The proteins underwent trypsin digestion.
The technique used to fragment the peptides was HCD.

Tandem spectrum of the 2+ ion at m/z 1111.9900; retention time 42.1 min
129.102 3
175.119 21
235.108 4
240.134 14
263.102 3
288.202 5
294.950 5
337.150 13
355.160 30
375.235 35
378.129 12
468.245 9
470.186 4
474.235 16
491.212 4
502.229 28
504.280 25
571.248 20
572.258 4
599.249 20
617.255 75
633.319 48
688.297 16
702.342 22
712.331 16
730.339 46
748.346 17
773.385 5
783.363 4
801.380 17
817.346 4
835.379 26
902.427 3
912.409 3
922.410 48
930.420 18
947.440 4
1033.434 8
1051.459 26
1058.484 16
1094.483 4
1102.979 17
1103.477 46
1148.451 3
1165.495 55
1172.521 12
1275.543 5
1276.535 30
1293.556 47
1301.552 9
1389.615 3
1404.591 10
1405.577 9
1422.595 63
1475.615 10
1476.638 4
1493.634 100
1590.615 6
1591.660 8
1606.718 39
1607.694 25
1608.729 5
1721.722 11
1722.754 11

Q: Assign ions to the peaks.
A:
175.119 → y1
235.108 → int. DF-CO
240.134 → b2
263.102 → int. DF
288.202 → y2
337.150 → b3-H2O
355.160 → b3
375.235 → y3
378.129 → int. DFD
474.235 → a4
491.212 → int. DFDI
502.229 → b4
504.280 → y4
599.249 → b5-H2O
617.255 → b5
633.319 → y5
702.342 → a6
712.331 → b6-H2O
730.339 → b6
748.346 → y6
773.385 → a7
783.363 → b7-H2O
801.380 → b7
835.379 → y7
902.427 → a8
912.409 → b8-H2O
922.410 → y8
930.420 → b8
1033.434 → y9-H2O
1051.459 → y9
1058.484 → b9
1102.979 → prec-H2O^2
1103.477 → prec-NH3^2
1165.495 → y10
1172.521 → b10
1275.543 → y11-H2O
1276.535 → y11-NH3
1293.556 → y11
1301.552 → b11
1404.591 → y12-H2O
1405.577 → y12-NH3
1422.595 → y12
1475.615 → b13
1493.634 → y13
1606.718 → y14

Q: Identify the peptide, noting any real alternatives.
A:
* (-17.03)-QKDFDIAEQNESSDEESLR: 99%